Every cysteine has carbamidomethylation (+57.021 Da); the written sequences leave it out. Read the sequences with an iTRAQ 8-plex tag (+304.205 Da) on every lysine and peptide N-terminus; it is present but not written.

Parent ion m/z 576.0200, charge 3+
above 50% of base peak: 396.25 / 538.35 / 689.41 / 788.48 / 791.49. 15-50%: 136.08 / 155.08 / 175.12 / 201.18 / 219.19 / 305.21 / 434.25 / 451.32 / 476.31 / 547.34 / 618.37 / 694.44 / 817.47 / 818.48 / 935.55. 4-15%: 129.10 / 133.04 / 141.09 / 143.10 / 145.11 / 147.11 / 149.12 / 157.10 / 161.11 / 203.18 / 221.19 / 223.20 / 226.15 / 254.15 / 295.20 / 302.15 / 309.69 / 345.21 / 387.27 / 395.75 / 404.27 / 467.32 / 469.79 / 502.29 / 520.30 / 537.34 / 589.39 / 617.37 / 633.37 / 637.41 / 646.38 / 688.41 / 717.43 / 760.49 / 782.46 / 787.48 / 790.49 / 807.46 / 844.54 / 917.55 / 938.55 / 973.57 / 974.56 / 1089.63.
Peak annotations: 451.32 [y1 +K], 538.35 [y2 +S], 637.41 [y3 +V], 694.44 [y4 +G], 791.49 [y5 +P], 396.25 [y5(2+)], 938.55 [y6 +F], 469.79 [y6(2+)], 434.25 [b1 +E], 547.34 [b2 +I], 618.37 [b3 +A], 689.41 [b4 +A], 788.48 [b5 +V], 935.55 [b6 +F], 1089.63 [b8 +PG], 129.10 [int(GV-CO)], 155.08 [int(PG)], 157.10 [int(GV)], 254.15 [int(PGV)], 302.15 [int(FPG)], 305.21 [intact tag]
Matches:
  EIAAVFPGVSK - 99%
Mods: only the fixed ones
Calculated mass: 1725.0286 Da
Protein: Conserved virulence factor B-like winged helix domain-containing protein (PTTT1_LOCUS38, A0A8J9S108)
Observed mass: 1725.038 Da
Stretches of unproven order: none

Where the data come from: The origin of the sample is Phaeodactylum tricornutum. Conditions of this sample: material: cells. Peptides were generated by digestion with trypsin. Instrument of acquisition: LTQ Orbitrap Velos.